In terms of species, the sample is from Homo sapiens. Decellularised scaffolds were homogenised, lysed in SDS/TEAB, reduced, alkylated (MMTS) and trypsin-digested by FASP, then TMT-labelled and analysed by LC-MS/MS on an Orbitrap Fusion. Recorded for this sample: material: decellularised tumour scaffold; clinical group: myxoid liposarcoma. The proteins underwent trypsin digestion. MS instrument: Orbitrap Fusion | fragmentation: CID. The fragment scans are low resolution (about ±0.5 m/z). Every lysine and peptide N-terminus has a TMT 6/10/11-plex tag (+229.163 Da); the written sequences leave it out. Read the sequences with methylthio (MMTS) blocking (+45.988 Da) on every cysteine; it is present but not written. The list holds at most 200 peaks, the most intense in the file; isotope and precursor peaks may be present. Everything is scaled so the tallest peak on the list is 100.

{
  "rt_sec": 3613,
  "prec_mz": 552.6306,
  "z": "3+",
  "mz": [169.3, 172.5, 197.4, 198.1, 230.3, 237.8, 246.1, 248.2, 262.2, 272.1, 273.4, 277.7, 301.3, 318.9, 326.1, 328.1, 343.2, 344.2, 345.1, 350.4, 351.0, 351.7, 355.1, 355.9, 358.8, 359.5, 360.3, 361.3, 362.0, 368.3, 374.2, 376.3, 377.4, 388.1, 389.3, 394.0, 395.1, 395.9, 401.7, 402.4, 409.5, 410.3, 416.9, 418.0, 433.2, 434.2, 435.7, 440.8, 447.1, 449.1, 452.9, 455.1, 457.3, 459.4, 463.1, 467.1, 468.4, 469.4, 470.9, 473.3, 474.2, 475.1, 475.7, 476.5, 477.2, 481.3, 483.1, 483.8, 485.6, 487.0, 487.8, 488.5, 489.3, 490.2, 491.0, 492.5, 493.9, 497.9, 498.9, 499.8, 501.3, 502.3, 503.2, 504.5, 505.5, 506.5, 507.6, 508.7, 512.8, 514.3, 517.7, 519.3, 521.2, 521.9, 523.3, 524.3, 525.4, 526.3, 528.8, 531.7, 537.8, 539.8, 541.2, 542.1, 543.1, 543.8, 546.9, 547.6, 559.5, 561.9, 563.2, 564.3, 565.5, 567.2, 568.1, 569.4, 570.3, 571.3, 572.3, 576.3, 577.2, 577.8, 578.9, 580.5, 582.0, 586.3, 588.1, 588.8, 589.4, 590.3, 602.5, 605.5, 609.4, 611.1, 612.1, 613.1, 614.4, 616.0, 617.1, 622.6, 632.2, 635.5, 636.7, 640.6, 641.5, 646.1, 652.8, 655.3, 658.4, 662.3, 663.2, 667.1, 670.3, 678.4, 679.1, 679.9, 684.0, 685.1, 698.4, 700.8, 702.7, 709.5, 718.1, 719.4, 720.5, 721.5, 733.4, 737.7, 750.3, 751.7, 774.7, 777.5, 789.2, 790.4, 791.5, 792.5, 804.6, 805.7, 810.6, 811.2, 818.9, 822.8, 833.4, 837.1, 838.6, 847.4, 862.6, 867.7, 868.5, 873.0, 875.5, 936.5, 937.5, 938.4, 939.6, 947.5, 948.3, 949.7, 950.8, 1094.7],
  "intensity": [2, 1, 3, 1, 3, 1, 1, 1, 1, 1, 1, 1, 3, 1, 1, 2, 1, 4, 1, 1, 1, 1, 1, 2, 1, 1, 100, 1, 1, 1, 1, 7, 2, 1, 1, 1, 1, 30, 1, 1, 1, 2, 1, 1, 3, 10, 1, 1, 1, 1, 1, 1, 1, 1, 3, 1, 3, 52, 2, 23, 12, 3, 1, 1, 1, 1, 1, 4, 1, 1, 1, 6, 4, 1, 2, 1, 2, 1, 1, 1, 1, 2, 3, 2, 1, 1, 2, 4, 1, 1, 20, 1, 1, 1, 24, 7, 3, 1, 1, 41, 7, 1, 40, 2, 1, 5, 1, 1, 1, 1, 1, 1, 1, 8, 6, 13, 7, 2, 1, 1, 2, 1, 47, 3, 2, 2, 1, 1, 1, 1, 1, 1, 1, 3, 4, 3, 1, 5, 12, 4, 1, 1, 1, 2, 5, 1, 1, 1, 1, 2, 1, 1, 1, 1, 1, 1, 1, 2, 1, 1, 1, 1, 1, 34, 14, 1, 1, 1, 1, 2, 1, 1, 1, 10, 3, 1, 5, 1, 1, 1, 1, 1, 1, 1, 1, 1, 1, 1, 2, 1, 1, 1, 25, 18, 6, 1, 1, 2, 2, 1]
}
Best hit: VVAACAM[Oxidation]PVM[Oxidation]K
How sure: firm, 99%
Mods: oxidation on M7 and oxidation on M10
Theoretical neutral mass: 1654.8684 Da
Precursor error: +0.9 ppm
Bond coverage: 8 of 10
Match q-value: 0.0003
Organism: Homo sapiens
Order not fixed by the main ion series: V1-A3
Explained peaks:
b5^2+: 360.3
y6^2+ or b7^2+: 469.4
y8^2+: 578.9
y4: 719.4
b6^2+: 395.9
y6 or b7: 937.5
y2: 523.3
b8^2+: 517.7
y4 isotope: 720.5
y5^2+: 434.2
b6: 790.4
y2 isotope: 524.3
y1: 376.3
y7^2+: 543.8
b6 isotope: 791.5
a1: 301.3
y1 isotope: 377.4